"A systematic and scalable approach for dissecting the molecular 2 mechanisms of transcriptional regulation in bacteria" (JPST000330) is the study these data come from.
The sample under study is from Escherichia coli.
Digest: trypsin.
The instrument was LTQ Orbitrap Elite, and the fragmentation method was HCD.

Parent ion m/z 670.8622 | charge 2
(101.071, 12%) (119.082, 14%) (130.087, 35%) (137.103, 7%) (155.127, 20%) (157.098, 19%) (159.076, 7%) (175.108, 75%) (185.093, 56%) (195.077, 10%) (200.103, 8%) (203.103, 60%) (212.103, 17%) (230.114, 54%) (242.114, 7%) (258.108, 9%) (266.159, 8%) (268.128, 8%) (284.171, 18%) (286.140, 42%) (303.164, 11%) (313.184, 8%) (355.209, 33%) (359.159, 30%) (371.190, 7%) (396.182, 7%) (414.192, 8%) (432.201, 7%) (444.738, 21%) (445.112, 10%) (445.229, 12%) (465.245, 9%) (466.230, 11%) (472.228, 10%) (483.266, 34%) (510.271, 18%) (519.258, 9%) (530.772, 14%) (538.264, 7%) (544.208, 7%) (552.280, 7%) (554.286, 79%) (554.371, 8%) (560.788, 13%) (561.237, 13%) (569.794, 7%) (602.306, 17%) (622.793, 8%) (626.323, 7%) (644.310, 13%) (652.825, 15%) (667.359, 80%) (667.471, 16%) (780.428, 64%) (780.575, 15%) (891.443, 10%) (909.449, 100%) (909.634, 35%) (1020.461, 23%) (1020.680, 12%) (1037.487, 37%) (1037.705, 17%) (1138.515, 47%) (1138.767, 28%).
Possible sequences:
- TTTQELLAQAEK(+8) | 0.99
Molecular formula: C50[13C]6H97N13[15N]2O22
Calculated monoisotopic mass: 1339.7075 Da
Bond coverage: 7 of 11
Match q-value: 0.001
Taxon: Escherichia coli
Neutral mass: 1339.710 Da
Interpreted peaks: 155.127: y1; 284.171: y2; 355.209: y3; 483.266: y4; 203.103: b2; 432.201: b4; 561.237: b5; 266.159: y2-18; 465.245: y4-18; 466.230: y4-17; 510.271: y9-18^2+; 185.093: b2-18; 286.140: b3-18; 414.192: b4-18; 175.108: a2; 313.184: int(LAQ); 359.159: int(TQE); 371.190: int(QEL); 101.071: Imm-Q